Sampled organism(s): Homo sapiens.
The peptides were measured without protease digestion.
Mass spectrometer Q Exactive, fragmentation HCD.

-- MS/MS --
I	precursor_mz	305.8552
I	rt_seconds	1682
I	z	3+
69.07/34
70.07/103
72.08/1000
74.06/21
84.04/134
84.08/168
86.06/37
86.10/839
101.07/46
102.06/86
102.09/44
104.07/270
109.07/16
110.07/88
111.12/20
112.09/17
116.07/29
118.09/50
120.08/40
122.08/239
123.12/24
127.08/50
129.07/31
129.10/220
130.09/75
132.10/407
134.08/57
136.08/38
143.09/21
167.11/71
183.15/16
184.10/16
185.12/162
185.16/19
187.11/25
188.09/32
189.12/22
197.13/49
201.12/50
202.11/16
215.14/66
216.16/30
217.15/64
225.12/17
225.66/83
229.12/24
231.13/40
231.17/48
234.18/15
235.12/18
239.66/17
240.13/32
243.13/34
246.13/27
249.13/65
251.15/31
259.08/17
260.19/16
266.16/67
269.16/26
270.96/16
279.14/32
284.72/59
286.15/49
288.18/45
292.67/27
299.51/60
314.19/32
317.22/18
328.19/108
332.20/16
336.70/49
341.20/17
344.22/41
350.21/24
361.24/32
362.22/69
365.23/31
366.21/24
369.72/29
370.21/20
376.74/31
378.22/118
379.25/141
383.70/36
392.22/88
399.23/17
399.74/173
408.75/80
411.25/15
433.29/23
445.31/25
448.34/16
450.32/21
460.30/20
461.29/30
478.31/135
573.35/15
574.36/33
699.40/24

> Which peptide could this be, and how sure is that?
VELEKKAV (99%)

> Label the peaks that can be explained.
Imm-V 72.08
Imm-E-H2O 84.04
Imm-K-NH3 84.08
Imm-L/I 86.10
Imm-E 102.06
y1 118.09
y2 189.12
a2 201.12
b2 229.12
y3 317.22
y6++ 344.22
b7++ 399.74
y7++ 408.75
y4 445.31
y5 574.36